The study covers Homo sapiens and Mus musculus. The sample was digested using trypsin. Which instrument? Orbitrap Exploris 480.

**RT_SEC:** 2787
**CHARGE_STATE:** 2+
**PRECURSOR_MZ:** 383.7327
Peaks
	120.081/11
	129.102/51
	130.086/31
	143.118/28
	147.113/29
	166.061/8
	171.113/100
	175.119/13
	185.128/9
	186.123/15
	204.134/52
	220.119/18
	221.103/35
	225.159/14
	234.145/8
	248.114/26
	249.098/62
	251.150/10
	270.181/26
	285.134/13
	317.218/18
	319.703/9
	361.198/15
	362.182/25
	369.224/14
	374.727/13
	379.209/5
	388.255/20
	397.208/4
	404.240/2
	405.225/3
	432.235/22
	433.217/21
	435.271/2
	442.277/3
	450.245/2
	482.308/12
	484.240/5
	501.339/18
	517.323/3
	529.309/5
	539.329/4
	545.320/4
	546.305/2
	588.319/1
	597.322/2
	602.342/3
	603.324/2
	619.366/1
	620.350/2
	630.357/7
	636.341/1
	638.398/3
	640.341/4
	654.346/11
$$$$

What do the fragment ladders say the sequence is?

Given a precursor m/z of 383.7327 and a charge of 2+, the neutral mass equals 765.451 Da.

y series | from C-terminus | start H2O + H+ (19.018):
y1 147.113: +128.095 = K
y2 204.134: +57.021 = G
y3 317.218: +113.084 = L/I
y4 388.255: +71.037 = A
y5 501.339: +113.084 = L/I
y6 638.398: +137.059 = H
From the final y ion to the whole peptide (MH+): 128.06 = Q

With a proton (1.007) as the starting point, the b ladder from the N-terminus reads:
b 379.209: +378.202 = unidentified residues
b 450.245: +71.036 = A
b 620.350: +170.105 = a mass that would fit A + V, or G + L/I
Between the last b ion and the whole peptide (MH+ - H2O): 128.10 = K

The peptide comes out as QHLALGK, calculated mass 765.450 Da. The steps do not tell L from I, so the letters chosen there are not shown by the ladders.

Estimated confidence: confident
Annotation:
mz,ion
129.102,y1-H2O
130.086,y1-NH3
143.118,LG-CO internal
147.113,y1
171.113,LG internal
185.128,LA internal
186.123,y2-H2O
204.134,y2
248.114,b2-H2O
249.098,b2-NH3
251.150,HL internal
317.218,y3
319.703,y6^2
361.198,b3-H2O
362.182,b3-NH3
374.727,p-H2O^2
379.209,b3
388.255,y4
432.235,b4-H2O
433.217,b4-NH3
435.271,HLAL internal
450.245,b4
501.339,y5
545.320,b5-H2O
546.305,b5-NH3
602.342,b6-H2O
603.324,b6-NH3
620.350,b6
638.398,y6